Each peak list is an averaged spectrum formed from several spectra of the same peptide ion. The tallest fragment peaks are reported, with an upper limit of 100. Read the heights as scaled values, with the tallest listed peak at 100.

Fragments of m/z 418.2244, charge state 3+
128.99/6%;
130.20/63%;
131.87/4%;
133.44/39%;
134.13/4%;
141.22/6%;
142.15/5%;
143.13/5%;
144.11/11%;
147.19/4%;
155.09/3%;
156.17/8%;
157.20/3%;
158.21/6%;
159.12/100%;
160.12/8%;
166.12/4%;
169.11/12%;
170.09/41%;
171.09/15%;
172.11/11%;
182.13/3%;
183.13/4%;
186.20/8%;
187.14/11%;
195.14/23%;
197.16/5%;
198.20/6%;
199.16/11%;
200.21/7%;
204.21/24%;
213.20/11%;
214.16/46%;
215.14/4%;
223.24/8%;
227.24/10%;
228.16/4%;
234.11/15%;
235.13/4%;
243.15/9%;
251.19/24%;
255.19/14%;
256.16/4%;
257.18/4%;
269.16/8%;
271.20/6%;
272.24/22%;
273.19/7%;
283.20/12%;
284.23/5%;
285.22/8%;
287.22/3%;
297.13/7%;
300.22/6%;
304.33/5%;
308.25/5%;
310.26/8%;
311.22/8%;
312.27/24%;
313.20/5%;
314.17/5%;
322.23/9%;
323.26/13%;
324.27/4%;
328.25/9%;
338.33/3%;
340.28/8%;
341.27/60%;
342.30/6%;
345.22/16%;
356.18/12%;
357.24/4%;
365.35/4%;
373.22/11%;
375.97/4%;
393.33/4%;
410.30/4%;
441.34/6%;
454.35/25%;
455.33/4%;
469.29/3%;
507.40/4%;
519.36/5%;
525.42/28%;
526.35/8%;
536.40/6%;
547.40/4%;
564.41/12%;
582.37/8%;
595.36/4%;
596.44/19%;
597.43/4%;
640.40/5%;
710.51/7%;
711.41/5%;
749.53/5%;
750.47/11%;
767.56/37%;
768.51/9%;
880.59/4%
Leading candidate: WWIGNAALHGK - confident
Matched intensity: 40%
Bond coverage: 8 of 10
Order not shown by the fragments: none
Peak identities: y1-NH3+ (130.20), y1+ (147.19), imm(W) (159.12), y2-H2O+ (186.20), y2-NH3+ or b2++ (187.14), y2+ (204.21), y3-H2O+ (323.26), y3+ (341.27), a2+ (345.22), b2+ (373.22), y4+ (454.35), y4+ isotope (455.33), y5+ or b9++ (525.42), y6+ (596.44), y6+ isotope (597.43), y7+ (710.51), y8-NH3+ (750.47), y8+ (767.56), y8+ isotope (768.51), y9+ (880.59)

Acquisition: The sample under study is from Zea mays. Note that fragmentation was by HCD. Fragment m/z values are accurate only to about 0.5.